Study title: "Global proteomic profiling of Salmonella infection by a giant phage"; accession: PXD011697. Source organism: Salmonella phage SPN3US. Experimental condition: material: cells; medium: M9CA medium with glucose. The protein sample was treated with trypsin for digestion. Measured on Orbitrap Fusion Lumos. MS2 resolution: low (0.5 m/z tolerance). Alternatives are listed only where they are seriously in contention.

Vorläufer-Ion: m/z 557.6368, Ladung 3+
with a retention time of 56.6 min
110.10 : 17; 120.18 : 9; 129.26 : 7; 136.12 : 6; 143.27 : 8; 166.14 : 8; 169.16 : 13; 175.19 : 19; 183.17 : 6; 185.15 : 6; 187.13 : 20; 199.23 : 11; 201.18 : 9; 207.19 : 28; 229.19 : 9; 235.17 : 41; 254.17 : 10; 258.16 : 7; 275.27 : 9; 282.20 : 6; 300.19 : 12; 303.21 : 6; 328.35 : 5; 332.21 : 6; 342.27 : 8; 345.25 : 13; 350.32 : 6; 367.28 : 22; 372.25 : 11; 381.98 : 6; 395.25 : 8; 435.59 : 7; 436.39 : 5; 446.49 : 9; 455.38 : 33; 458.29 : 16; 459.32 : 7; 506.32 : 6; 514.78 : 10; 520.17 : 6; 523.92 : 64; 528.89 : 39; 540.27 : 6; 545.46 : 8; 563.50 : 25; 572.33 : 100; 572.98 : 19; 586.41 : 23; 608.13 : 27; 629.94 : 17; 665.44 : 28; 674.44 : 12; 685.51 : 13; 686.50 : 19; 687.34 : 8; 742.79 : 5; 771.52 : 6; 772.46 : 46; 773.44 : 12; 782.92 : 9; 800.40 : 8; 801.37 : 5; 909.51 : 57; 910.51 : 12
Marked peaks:
175.19: y1
345.25: y3
458.29: y4
586.41: y5
685.51: y6
772.46: y7
909.51: y8
455.38: y8(2+)
523.92: y9(2+)
572.33: y10(2+)
629.94: y11(2+)
686.50: y12(2+)
771.52: y14(2+)
187.13: b2
300.19: b3
563.50: y10-H2O(2+)
169.16: b2-H2O
282.20: b3-H2O
395.25: b4-H2O
514.78: y9-H2O(2+) or y14(3+)
110.10: immonium H
773.44: y7 13C
910.51: y8 13C
Top hit: EGLIDPHHSVQIGIR (confidence 0.99)
Modified residues: none
Molecular formula: C73H119N23O22
Error: -0.9 ppm
Bond coverage: 13 of 14
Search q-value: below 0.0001
Measured neutral mass: 1669.889 Da